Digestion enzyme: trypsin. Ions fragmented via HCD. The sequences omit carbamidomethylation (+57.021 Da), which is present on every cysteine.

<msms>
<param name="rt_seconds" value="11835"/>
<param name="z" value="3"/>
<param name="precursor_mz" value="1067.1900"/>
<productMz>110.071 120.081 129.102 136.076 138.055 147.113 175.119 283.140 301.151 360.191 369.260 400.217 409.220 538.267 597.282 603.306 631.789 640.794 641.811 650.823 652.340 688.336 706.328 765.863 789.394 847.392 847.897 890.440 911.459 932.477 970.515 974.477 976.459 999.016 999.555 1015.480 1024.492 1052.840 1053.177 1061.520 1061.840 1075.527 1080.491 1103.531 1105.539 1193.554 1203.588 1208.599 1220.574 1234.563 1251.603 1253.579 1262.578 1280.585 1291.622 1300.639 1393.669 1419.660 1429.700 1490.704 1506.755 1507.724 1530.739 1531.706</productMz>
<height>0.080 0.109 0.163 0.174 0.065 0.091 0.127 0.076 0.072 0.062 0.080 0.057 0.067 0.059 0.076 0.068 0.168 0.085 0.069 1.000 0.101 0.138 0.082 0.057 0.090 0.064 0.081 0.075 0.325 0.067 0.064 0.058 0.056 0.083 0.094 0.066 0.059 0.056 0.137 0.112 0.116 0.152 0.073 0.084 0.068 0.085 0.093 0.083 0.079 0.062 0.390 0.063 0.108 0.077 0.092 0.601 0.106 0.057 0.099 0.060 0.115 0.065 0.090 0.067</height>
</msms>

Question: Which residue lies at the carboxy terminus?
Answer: Arginine, written R.

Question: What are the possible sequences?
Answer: [Carbamyl]-LSGVQDGHQDISLLYTEPGAGQTHTAASFR, 99%

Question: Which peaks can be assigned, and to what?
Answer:
immonium H	110.071
immonium F	120.081
a1	129.102
immonium Y	136.076
y1	175.119
b3-H2O	283.140
b3	301.151
b4	400.217
y3	409.220
y10++	538.267
b11++	597.282
b12-H2O++	631.789
b12++	640.794
y13-H2O++	641.811
y13++	650.823
y6	652.340
b13-H2O++	688.336
y15++	765.863
y7	789.394
y16++	847.392
y16++ isotope	847.897
y8	890.440
precursor-NH3+++	1061.520
y10	1075.527
b11	1193.554
y12	1203.588
b12-H2O	1262.578
b12	1280.585
y13	1300.639
b13	1393.669
b14	1506.755
y15	1530.739

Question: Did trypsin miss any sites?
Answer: No site was missed.

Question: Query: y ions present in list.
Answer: y1, y3, y6, y7, y8, y10, y12, y13, y15 and y16.

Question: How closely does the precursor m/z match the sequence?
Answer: Computed m/z 1067.1849, giving +4.7 ppm error.